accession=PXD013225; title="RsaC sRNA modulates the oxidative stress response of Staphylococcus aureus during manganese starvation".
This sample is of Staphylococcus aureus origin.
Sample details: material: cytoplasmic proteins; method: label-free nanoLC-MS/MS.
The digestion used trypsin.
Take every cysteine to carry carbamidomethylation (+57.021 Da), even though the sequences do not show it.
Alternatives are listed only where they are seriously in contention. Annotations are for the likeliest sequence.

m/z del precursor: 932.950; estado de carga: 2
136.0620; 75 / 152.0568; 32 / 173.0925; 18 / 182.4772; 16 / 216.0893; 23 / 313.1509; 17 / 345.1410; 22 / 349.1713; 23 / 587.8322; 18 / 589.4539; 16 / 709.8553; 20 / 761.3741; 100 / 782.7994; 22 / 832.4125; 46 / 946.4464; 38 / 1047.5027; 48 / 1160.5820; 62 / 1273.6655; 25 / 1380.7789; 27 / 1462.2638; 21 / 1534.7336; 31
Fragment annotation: 349.1713 (y3); 761.3741 (y7); 832.4125 (y8); 946.4464 (y9); 1047.5027 (y10); 1160.5820 (y11); 1273.6655 (y12); 1534.7336 (y14); 173.0925 (b2); 313.1509 (b4-18)
First choice: TASATCLLTNAPSEVSDK (99%)
Matched intensity: 58%; Cleavages seen: 9 of 17; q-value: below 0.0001; Organism: Staphylococcus aureus